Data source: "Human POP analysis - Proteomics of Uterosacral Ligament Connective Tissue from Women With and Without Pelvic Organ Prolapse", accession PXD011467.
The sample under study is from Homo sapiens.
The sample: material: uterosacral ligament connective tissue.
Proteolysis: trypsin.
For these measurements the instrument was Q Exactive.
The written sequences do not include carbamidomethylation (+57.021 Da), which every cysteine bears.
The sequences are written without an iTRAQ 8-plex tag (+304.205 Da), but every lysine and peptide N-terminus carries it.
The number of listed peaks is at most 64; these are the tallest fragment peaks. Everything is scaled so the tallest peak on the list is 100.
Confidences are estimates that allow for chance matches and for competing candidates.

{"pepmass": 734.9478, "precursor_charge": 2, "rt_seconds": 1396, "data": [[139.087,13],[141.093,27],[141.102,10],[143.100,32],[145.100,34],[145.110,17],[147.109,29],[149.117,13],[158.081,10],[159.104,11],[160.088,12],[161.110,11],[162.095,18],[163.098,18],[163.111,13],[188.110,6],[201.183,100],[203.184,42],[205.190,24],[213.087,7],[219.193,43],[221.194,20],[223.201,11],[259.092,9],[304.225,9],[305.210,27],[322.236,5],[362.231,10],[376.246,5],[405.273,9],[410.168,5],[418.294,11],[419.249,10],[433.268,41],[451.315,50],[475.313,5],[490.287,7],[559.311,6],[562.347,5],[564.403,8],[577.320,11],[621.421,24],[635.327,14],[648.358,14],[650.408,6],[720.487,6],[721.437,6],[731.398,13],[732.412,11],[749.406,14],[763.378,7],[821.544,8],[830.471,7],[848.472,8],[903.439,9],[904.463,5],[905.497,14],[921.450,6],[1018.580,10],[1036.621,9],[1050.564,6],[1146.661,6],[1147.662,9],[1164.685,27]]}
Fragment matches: 451.315 = y(1); 433.268 = b(1); 305.210 = whole tag; 621.421 = y(3); 648.358 = b(4); 749.406 = b(5); 905.497 = b(7); 731.398 = b(5)-H2O; 577.320 = b(3); 1018.580 = b(8); 1036.621 = y(8); 405.273 = a(1); 848.472 = b(6); 564.403 = y(2); 821.544 = y(5); 830.471 = b(6)-H2O; 490.287 = b(2); 720.487 = y(4); 559.311 = b(3)-H2O
Likeliest peptide: QGSATVGLK (confident)
Intensity explained: 29% | Observed mass: 1467.881 Da